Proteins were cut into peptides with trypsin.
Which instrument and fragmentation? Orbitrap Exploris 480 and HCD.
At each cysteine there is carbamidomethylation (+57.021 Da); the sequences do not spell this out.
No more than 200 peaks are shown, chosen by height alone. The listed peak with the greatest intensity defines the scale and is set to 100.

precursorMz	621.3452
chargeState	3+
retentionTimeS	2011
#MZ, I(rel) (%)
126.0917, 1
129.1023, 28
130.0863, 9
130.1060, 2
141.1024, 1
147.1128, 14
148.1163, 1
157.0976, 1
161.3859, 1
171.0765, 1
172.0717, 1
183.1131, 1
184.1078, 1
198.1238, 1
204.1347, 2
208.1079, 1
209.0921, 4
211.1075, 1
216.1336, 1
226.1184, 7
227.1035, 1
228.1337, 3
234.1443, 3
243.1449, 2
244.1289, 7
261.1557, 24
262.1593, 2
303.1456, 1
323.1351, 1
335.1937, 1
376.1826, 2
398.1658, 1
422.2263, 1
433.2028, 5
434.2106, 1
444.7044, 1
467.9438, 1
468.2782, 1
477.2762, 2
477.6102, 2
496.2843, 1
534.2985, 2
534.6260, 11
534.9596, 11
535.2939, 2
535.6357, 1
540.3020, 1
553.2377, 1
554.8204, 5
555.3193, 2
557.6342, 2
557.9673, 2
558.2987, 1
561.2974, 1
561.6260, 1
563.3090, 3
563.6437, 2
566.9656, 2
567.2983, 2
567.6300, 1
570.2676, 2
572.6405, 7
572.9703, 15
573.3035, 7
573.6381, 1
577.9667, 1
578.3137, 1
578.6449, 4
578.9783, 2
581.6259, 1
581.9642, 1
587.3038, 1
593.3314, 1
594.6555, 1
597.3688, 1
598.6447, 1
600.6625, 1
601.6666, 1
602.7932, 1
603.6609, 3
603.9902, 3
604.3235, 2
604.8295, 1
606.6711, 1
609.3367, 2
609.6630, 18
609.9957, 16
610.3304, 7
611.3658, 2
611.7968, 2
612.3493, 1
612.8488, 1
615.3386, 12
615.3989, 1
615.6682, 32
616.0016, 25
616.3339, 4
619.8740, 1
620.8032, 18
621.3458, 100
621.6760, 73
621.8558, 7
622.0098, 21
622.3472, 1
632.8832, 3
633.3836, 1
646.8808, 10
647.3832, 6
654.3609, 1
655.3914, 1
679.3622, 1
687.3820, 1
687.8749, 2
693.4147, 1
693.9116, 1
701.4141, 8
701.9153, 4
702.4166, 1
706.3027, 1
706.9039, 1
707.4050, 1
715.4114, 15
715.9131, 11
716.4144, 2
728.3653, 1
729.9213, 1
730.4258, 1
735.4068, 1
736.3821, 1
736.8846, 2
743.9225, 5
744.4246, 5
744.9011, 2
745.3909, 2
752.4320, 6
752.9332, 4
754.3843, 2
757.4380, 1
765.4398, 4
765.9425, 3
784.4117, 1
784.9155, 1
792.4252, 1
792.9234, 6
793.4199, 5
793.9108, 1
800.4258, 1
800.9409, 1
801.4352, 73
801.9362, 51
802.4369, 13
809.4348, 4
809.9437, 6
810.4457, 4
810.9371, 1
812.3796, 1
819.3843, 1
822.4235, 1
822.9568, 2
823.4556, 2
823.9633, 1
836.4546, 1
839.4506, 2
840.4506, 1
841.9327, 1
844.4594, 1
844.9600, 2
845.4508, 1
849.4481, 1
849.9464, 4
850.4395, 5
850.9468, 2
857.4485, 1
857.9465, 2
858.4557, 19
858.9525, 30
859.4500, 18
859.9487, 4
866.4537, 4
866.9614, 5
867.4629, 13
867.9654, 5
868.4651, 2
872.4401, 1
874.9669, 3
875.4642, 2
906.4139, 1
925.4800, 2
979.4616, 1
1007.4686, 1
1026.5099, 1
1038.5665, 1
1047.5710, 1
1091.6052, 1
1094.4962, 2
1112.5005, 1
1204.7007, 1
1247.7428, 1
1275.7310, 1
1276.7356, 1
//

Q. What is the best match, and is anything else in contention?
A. LNNGRVANLRIAHGDNK
P(correct): 90%

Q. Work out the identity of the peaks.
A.
621.3458  prec+++
801.4352  b15++
621.6760  prec+++ isotope
801.9362  b15++ isotope
615.6682  prec-NH3+++
858.9525  b16++ isotope
129.1023  y1-H2O
616.0016  prec-NH3+++ isotope
261.1557  y2
622.0098  prec+++ 2nd isotope
858.4557  b16++
859.4500  b16++ 2nd isotope
715.4114  b13++
147.1128  y1
802.4369  b15++ 2nd isotope
615.3386  prec-H2O+++
715.9131  b13++ isotope
646.8808  b12++
130.0863  y1-NH3
244.1289  y2-NH3
792.9234  b15-NH3++
647.3832  b12++ isotope
809.9437  y15-NH3++ isotope
554.8204  b10++
793.4199  b15-NH3++ isotope
743.9225  b14++
744.4246  b14++ isotope
866.9614  y16-NH3++ isotope
433.2028  y4
849.9464  b16-NH3++
810.4457  y15-NH3++ 2nd isotope
859.9487  b16++ 3rd isotope
809.4348  y15-NH3++
866.4537  y16-NH3++
616.3339  prec-NH3+++ 2nd isotope
874.9669  y16++
228.1337  b2
716.4144  b13++ 2nd isotope
555.3193  b10++ isotope
262.1593  y2 isotope
611.3658  b11++
376.1826  y3
839.4506  b8
243.1449  y2-H2O
130.1060  y1-H2O isotope
570.2676  y5
754.3843  y7
875.4642  y16++ isotope
553.2377  y5-NH3
735.4068  b14-NH3++
1275.7310  b12-NH3
1276.7356  b12-NH3 isotope
1091.6052  b10-NH3
849.4481  b16-H2O++
1204.7007  b11-NH3
792.4252  b15-H2O++
840.4506  b8 isotope
148.1163  y1 isotope
622.3472  prec+++ 3rd isotope
211.1075  b2-NH3
706.9039  b13-NH3++
822.4235  b8-NH3
434.2106  y4 isotope
172.0717  NG internal

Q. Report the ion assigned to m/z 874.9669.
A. The peak at m/z 874.9669 is the ion y16++, which here means the last 16 residues (NNGRVANLRIAHGDNK), charge 2+.

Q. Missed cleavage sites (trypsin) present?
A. 2: after R5 and R10.

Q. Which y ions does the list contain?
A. y1, y2, y3, y4, y5, y7 and y16.

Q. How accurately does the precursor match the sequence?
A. Calculated m/z 621.3416 implies an error of +5.7 ppm.